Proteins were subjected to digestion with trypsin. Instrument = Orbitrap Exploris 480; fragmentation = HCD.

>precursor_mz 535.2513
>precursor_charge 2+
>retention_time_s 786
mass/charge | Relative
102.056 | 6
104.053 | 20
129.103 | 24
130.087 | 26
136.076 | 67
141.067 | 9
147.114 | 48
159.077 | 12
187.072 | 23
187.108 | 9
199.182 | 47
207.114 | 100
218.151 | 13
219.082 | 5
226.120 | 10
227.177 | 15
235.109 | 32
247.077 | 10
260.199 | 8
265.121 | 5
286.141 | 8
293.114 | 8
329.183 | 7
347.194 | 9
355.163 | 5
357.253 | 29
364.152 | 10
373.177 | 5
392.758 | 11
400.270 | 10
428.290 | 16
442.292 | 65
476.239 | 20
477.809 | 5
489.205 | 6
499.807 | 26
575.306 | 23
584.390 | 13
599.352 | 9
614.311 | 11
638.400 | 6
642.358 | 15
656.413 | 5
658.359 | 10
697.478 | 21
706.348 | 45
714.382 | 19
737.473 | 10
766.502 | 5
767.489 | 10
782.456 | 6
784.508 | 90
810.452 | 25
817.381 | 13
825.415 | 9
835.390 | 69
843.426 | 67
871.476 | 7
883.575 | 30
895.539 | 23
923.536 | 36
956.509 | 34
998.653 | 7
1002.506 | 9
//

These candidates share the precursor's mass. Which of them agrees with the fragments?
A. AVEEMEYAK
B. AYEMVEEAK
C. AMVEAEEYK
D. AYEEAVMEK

B, peptide AYEMVEEAK.

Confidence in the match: firm, 99%
Annotated peaks:
y1 +K: 147.11
y2 +A: 218.15
y3 +E: 347.19
y4 +E: 476.24
y5 +V: 575.31
y6 +M: 706.35
y7 +E: 835.39
b2 +AY: 235.11
b3 +E: 364.15
y1-H2O: 129.10
y1-NH3: 130.09
y3-H2O: 329.18
y7-H2O: 817.38
a2: 207.11
internal-EMVE: 489.21
imm E: 102.06
imm M: 104.05
imm Y: 136.08
Probable co-eluting peptide: ADVSLRPALK [z=2] - b2 187.07, y2 260.20, b3 286.14, y4 428.29, y5 584.39, b6 642.36, y6 697.48, y7 784.51, b8 810.45, y8 883.58, b9 923.54